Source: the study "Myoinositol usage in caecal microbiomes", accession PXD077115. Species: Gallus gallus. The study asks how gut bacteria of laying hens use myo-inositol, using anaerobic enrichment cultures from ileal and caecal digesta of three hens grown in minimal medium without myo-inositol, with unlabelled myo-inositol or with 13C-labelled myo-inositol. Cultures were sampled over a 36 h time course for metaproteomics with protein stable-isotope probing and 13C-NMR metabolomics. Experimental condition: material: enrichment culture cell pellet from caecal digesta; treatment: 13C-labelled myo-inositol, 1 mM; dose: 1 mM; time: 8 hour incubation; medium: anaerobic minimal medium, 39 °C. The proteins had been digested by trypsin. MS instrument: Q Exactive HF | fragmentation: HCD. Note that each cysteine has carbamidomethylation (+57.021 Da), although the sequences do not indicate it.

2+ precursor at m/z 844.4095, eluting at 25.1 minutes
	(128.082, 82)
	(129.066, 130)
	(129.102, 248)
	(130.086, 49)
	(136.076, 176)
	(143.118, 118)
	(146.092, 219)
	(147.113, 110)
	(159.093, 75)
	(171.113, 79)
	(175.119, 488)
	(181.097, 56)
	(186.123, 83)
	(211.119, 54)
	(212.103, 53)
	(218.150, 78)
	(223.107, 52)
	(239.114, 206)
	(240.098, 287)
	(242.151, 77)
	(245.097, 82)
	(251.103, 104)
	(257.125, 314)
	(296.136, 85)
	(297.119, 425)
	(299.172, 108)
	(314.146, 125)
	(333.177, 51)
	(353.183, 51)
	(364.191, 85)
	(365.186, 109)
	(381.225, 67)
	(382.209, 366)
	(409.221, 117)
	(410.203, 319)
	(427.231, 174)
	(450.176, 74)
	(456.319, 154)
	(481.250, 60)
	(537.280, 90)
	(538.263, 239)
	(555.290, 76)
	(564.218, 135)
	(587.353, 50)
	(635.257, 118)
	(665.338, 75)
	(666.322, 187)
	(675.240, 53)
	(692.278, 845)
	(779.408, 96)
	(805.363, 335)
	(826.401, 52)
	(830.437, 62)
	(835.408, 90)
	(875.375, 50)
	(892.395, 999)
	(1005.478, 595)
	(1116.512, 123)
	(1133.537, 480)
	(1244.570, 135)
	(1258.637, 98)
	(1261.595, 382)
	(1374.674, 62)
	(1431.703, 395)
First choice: QQGLQQLSIGANCDR
Assignment confidence: 0.99
Other contenders: none
Precursor error: -3.7 ppm | Share of listed intensity explained: 76% | Bond coverage: 12 of 14 | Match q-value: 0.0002 | Protein's organism: Gallus gallus
Matched peaks:
129.066 int. GA
143.118 int. GL-CO
171.113 int. GL
175.119 y1
239.114 b2-H2O
240.098 b2-NH3
242.151 int. LQ
257.125 b2
296.136 b3-H2O
297.119 b3-NH3
299.172 int. QGL
314.146 b3
409.221 b4-H2O
410.203 b4-NH3
427.231 b4
450.176 y3
537.280 b5-H2O
538.263 b5-NH3
555.290 b5
564.218 y4
635.257 y5
665.338 b6-H2O
666.322 b6-NH3
692.278 y6
779.408 b7-NH3
805.363 y7
835.408 parent-H2O 2+
875.375 y8-NH3
892.395 y8
1005.478 y9
1116.512 y10-NH3
1133.537 y10
1244.570 y11-NH3
1261.595 y11
1374.674 y12
1431.703 y13